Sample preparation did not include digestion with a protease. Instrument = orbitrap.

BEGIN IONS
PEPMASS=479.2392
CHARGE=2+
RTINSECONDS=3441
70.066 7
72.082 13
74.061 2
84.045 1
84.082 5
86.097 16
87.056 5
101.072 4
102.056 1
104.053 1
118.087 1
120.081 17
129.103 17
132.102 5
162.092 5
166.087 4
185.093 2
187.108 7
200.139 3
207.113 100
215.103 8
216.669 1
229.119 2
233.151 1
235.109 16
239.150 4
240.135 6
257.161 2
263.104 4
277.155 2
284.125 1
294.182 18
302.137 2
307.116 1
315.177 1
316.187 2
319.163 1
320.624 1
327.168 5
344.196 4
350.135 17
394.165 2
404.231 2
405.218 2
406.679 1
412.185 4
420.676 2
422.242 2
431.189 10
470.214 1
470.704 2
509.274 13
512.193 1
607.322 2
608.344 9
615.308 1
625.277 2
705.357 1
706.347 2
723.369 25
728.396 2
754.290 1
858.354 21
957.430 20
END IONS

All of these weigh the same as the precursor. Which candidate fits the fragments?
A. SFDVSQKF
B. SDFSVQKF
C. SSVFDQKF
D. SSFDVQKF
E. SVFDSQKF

Best fit: A
Ion matches (b and y): 8 for A, 5 for B, 3 for C, 3 for D and 5 for E.

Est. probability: 99%
Interpreted peaks: 72.082 = imm. V; 84.045 = imm. Q-NH3; 84.082 = imm. K-NH3; 101.072 = imm. Q; 120.081 = imm. F; 166.087 = y1; 187.108 = internal VS; 207.113 = a2; 215.103 = internal DV; 235.109 = b2; 257.161 = internal QK; 263.104 = internal FD; 277.155 = y2-NH3; 284.125 = internal DVS-H2O; 294.182 = y2; 302.137 = internal DVS; 344.196 = internal SQK; 350.135 = b3; 404.231 = y3-H2O; 405.218 = y3-NH3; 422.242 = y3; 431.189 = b4-H2O; 509.274 = y4; 608.344 = y5; 705.357 = y6-H2O; 706.347 = y6-NH3; 723.369 = y6